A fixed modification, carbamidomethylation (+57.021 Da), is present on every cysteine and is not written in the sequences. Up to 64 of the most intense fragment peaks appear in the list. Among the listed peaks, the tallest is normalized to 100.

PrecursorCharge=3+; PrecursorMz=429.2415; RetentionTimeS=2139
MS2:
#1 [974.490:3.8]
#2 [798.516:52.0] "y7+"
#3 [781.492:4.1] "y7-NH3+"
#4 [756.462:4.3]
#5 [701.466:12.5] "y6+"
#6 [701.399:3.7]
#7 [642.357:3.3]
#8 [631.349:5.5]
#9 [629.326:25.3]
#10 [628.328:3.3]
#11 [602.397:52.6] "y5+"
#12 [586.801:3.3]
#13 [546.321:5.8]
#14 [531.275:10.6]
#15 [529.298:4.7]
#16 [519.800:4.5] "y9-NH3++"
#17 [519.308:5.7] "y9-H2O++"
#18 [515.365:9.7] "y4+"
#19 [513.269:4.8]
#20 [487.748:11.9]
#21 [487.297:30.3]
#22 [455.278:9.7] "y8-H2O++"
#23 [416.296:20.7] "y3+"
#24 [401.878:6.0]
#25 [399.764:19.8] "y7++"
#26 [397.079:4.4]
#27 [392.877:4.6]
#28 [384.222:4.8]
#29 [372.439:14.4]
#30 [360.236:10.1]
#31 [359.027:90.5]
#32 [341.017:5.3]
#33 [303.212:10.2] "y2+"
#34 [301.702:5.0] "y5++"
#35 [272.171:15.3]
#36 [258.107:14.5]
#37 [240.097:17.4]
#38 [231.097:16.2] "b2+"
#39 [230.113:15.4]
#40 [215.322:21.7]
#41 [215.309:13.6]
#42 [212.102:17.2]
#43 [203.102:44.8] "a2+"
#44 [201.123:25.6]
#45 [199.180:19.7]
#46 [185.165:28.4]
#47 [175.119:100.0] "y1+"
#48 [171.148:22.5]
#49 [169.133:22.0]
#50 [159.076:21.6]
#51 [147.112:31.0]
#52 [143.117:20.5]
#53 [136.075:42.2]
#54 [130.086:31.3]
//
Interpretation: TEQEPVSVLKR (0.99)
Modified residues: none; Molecular formula: C55H96N16O19; Error: -0.8 ppm; Matched intensity: 36%; Cleavages seen: 8 of 10; Precursor neutral mass: 1284.703 Da; Residues the ladder does not order: T1-E2, Q3-E4

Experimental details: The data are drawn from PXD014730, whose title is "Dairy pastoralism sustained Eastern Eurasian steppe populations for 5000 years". Sample conditions: organism: Homo sapiens (ancient); material: dental calculus; extract: demineralized, SP3 protein extraction. The proteins underwent trypsin digestion. The spectra were recorded on Q Exactive.